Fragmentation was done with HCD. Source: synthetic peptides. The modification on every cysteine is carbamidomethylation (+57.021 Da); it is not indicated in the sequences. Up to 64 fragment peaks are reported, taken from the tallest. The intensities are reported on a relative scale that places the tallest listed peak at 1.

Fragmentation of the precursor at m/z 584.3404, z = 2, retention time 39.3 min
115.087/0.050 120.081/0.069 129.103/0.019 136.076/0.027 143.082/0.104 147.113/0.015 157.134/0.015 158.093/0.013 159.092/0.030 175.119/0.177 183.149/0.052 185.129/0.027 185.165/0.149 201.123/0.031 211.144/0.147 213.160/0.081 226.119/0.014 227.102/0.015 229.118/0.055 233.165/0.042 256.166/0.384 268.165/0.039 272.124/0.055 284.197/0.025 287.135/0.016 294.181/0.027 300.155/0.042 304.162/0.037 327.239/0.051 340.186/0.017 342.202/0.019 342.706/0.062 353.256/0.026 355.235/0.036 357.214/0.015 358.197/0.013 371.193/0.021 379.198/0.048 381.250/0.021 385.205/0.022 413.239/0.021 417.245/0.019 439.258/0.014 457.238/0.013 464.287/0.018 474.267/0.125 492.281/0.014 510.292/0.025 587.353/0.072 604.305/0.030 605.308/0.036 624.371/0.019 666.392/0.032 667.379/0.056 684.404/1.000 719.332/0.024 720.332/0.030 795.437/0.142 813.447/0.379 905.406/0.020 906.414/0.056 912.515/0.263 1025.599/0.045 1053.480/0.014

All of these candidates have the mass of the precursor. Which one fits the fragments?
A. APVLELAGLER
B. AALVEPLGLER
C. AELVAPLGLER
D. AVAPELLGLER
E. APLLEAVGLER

Answer: B

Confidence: 99%
Interpreted peaks:
* 684.40 = y6
* 256.17 = b3
* 813.45 = y7
* 912.52 = y8
* 175.12 = y1
* 185.17 = int(LV-28)
* 211.14 = int(PL)
* 795.44 = y7-18
* 474.27 = y4
* 143.08 = b2
* 213.16 = int(LV)
* 587.35 = y5
* 342.71 = y6^2
* 667.38 = y6-17
* 229.12 = int(VE)
* 183.15 = int(PL-28)
* 327.24 = a4
* 115.09 = a2
* 1025.60 = y9
* 300.16 = int(GLE)
* 268.17 = int(PLG)
* 304.16 = y2
* 355.24 = b4
* 666.39 = y6-18
* 201.12 = int(VE-28)
* 185.13 = int(AL)
* 294.18 = y5^2
* 284.20 = int(ALV)
* 510.29 = int(PLGLE)
* 413.24 = int(ALVE)
* 381.25 = int(PLGL)
* 342.20 = int(LVE)
* 417.25 = y3
* 340.19 = int(EPL)
* 287.14 = y2-17
* 157.13 = int(AL-28)
* 227.10 = int(EP)
* 439.26 = int(LVEP)
* 158.09 = y1-17
* 457.24 = y4-17